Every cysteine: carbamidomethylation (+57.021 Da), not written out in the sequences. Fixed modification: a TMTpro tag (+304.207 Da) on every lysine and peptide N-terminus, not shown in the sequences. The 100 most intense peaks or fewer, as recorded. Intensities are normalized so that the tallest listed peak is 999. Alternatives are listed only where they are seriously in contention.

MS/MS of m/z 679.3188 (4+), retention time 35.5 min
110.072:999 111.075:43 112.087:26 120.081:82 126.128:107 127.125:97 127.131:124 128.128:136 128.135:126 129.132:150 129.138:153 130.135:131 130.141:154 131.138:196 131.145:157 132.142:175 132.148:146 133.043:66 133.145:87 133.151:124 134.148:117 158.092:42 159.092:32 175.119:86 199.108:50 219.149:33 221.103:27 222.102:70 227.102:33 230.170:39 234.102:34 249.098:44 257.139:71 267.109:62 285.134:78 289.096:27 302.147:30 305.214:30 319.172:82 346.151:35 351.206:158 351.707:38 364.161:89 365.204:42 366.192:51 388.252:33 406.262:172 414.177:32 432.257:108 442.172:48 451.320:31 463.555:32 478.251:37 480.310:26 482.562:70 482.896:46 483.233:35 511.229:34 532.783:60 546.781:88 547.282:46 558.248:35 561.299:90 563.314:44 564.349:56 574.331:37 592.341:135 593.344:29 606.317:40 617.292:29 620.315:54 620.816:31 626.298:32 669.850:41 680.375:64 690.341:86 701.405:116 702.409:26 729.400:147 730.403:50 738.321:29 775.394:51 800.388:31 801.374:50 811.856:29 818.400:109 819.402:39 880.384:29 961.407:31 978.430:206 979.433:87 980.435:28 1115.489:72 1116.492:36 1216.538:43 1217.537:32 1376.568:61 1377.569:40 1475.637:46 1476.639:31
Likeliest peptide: TWHPEHFVCTHCQEEIGSR - 99%
PTMs: only the fixed ones
Calculated mass: 2713.2450 Da
Cleavages seen: 16 of 18
Measured neutral mass: 2713.246 Da
Peak assignments: 110.072 immonium H, 111.075 immonium H iso1, 112.087 immonium R-17, 120.081 immonium F, 126.128 reporter ion, 127.125 reporter ion, 127.131 reporter ion, 128.128 reporter ion, 128.135 reporter ion, 129.132 reporter ion, 129.138 reporter ion, 130.135 reporter ion, 130.141 reporter ion, 131.138 reporter ion, 131.145 reporter ion, 132.142 reporter ion, 132.148 reporter ion, 133.043 immonium C(cam), 133.145 reporter ion, 133.151 reporter ion, 134.148 reporter ion, 158.092 y1-17, 159.092 immonium W, 175.119 y1, 199.108 int(PE-28), 227.102 int(PE), 249.098 int(EH-18), 257.139 int(HF-28), 267.109 int(EH), 285.134 int(HF), 289.096 int(CQ), 302.147 y3-17, 305.214 tag ion, 319.172 y3, 346.151 int(HPE-18), 364.161 int(HPE), 365.204 b3^2, 406.262 b1, 414.177 int(EHF), 432.257 y4, 478.251 b5^2, 511.229 int(PEHF), 546.781 b6^2, 547.282 b6^2 iso1, 558.248 y9^2, 561.299 y5, 564.349 a2, 574.331 b2-18, 592.341 b2, 593.344 b2 iso1, 620.315 b7^2, 620.816 b7^2 iso1, 669.850 b8^2, 690.341 y6, 701.405 a3, 702.409 a3 iso1, 729.400 b3, 730.403 b3 iso1, 738.321 y12^2, 800.388 b10^2, 801.374 y7-17, 811.856 y13^2, 818.400 y7, 819.402 y7 iso1, 880.384 y14^2, 961.407 y8-17, 978.430 y8, 979.433 y8 iso1, 980.435 y8 iso2, 1115.489 y9, 1116.492 y9 iso1, 1216.538 y10, 1217.537 y10 iso1, 1376.568 y11, 1377.569 y11 iso1, 1475.637 y12, 1476.639 y12 iso1

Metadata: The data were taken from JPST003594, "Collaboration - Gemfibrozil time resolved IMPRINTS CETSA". Organism(s): Homo sapiens. Sample details: strain: PC3; fraction: 8. The protease here was trypsin. Acquisition details: instrument Q Exactive, fragmentation HCD.